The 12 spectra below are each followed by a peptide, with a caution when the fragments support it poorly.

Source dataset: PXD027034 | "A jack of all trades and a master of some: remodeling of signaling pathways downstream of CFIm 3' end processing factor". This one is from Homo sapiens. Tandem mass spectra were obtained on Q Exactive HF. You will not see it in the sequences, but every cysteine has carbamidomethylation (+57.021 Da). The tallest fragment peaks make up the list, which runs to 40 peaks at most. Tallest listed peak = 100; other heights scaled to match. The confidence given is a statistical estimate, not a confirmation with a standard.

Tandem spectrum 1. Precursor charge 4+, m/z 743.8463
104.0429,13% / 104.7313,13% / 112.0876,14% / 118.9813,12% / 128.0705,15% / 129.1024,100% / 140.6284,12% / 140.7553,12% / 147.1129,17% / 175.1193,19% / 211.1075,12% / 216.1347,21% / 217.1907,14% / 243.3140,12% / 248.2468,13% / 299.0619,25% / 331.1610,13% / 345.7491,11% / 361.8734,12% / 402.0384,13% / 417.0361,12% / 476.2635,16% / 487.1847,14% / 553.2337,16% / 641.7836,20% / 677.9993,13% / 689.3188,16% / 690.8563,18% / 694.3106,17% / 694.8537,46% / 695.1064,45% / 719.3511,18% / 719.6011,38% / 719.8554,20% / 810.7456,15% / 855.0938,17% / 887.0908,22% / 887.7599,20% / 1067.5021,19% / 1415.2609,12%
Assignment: no peptide assigned

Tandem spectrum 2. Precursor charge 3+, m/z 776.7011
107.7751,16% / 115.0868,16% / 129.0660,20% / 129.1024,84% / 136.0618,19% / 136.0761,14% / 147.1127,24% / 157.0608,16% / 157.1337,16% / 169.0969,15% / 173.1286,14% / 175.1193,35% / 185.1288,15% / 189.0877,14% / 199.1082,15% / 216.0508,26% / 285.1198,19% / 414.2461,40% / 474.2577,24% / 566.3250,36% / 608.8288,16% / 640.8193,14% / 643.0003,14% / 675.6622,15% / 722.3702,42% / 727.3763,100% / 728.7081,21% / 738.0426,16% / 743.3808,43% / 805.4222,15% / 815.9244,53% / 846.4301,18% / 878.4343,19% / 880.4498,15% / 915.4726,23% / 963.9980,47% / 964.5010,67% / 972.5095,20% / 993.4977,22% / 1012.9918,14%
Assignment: no reliable match

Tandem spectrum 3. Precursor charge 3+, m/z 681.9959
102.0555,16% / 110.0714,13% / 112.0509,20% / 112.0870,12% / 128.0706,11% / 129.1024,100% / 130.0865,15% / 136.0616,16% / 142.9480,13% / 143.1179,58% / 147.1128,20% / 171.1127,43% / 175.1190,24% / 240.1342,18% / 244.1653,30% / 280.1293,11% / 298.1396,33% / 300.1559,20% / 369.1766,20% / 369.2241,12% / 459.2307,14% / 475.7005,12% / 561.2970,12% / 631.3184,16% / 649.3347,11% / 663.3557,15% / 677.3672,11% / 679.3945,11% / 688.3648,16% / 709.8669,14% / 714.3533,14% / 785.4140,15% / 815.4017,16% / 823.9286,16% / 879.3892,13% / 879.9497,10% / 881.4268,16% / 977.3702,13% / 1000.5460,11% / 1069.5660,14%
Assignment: unassigned

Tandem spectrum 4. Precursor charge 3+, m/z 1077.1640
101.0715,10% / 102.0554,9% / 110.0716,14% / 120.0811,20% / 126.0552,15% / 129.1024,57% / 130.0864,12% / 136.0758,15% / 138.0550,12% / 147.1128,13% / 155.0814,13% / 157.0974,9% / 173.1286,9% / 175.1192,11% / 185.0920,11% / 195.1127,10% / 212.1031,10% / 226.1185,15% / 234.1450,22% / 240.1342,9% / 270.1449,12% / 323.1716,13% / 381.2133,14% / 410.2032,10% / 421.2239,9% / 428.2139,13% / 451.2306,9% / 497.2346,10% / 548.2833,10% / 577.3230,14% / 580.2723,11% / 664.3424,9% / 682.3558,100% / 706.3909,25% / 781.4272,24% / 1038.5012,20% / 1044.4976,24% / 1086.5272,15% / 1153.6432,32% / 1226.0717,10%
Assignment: not identified

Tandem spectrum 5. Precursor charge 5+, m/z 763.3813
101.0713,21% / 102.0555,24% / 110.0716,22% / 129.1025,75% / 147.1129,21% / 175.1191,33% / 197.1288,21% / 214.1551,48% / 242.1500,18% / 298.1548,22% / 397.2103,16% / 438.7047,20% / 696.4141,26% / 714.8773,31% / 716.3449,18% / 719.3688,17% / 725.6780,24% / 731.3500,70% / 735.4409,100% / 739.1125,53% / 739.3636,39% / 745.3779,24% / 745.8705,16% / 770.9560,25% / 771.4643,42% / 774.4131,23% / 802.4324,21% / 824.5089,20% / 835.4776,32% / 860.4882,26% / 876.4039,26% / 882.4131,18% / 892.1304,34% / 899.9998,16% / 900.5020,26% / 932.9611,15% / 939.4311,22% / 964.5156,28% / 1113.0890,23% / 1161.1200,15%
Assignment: unknown

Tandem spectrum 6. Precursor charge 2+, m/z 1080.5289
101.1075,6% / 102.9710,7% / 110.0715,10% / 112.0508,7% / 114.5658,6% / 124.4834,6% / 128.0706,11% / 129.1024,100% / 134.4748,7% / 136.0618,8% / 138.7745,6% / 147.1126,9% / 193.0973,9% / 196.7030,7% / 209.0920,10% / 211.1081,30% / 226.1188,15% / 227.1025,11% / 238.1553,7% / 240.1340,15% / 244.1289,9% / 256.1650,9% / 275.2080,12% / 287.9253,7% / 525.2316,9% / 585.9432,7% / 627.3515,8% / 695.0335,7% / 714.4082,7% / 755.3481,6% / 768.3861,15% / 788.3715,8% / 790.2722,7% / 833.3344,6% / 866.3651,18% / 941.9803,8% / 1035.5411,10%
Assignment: unassigned

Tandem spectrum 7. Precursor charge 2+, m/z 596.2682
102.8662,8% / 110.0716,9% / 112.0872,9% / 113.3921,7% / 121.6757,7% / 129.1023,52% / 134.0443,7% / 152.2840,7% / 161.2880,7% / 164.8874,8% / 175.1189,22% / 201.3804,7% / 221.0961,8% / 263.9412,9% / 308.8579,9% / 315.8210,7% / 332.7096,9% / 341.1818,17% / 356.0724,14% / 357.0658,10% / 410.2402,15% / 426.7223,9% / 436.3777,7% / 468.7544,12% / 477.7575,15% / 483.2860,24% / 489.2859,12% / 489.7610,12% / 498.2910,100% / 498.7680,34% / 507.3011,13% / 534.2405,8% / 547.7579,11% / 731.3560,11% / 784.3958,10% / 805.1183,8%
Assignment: unidentified

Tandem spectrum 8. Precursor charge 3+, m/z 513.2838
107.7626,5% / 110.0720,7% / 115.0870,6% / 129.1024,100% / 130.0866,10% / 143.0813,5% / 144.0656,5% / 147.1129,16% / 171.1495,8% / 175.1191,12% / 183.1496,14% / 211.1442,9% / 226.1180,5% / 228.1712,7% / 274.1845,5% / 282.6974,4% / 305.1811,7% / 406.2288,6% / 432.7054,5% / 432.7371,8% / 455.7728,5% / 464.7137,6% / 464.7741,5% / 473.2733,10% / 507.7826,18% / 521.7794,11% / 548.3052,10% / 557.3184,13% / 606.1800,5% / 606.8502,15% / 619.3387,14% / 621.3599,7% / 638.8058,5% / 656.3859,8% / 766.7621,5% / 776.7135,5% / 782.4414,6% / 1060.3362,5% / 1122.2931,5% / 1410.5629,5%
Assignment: no reliable match

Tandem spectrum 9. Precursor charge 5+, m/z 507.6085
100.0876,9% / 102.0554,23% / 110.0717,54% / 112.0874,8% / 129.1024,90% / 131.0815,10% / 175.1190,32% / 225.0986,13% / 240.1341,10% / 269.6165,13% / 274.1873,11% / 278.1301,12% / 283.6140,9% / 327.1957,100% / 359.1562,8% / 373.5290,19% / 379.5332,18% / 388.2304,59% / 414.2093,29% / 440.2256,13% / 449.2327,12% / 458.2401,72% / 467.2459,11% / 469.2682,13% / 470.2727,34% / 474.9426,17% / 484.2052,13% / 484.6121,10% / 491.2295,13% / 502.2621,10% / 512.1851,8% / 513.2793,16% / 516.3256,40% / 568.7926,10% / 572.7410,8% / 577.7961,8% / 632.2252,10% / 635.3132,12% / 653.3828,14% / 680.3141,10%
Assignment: not identified

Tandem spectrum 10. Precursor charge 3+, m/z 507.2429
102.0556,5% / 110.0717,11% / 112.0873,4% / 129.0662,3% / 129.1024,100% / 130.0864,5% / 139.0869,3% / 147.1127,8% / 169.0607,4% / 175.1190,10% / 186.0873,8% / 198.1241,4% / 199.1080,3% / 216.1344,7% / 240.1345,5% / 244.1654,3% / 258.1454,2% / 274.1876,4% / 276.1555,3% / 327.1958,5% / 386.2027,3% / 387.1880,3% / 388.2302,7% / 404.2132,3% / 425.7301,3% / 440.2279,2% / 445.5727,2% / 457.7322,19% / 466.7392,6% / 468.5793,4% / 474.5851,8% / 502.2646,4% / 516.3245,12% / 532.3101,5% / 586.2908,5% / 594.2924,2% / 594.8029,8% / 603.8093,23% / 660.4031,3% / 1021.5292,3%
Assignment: no peptide assigned

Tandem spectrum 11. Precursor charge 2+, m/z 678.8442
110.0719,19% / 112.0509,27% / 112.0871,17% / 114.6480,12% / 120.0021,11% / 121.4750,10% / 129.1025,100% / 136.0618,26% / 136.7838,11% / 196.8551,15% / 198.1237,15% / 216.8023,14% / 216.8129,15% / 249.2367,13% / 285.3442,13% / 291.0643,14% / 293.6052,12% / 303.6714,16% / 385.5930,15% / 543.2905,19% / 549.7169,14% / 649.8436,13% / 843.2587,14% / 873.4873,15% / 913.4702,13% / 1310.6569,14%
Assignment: unknown

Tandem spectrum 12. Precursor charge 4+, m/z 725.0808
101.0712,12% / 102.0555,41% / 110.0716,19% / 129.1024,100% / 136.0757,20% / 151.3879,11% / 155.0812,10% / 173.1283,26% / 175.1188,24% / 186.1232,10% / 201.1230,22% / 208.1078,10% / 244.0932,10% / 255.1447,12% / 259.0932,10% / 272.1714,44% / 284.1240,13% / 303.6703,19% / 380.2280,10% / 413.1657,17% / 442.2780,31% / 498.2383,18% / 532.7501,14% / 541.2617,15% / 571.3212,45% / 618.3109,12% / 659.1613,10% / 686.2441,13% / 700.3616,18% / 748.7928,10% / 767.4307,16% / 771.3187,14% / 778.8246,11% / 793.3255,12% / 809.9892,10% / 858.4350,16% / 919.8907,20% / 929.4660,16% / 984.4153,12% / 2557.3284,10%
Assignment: none found